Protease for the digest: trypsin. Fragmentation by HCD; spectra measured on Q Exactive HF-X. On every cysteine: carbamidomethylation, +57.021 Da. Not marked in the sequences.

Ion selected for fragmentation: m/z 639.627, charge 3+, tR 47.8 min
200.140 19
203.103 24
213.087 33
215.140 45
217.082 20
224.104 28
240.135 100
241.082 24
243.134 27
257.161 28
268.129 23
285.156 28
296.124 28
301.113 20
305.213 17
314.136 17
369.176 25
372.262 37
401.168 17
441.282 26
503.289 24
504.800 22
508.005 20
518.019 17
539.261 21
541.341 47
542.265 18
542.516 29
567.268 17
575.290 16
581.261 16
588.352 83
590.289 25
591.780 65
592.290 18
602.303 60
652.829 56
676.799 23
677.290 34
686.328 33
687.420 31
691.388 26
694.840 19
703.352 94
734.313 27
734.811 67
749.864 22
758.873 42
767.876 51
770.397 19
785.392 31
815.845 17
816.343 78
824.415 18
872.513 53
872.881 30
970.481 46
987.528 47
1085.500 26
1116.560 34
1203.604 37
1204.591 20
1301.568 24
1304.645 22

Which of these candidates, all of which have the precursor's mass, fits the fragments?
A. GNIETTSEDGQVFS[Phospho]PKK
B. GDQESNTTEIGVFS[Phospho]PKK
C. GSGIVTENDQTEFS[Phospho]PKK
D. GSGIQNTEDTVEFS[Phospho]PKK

It's A: GNIETTSEDGQVFS[Phospho]PKK. Ion types: b and y; matched: 8 for A, 5 for B, 3 for C and 3 for D.

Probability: 99%
Ion assignments: internal TT at 203.10, internal IE-CO at 215.14, internal SE at 217.08, internal IE at 243.13, a3 at 257.16, b3-NH3 at 268.13, b3 at 285.16, internal DGQ at 301.11, y3 at 372.26, y4-H3PO4 at 441.28, y4 at 539.26, y5-H3PO4 at 588.35, y11-H3PO4^2 at 602.30, y12-H3PO4^2 at 652.83, y5 at 686.33, y6-H3PO4 at 687.42, y13-H3PO4^2 at 703.35, y14-H3PO4^2 at 767.88, y6 at 785.39, y15-H3PO4^2 at 824.42, y8-H3PO4 at 872.51, y8 at 970.48, y9-H3PO4 at 987.53, y9 at 1085.50, y10-H3PO4 at 1116.56, y11-H3PO4 at 1203.60, y11 at 1301.57, y12-H3PO4 at 1304.65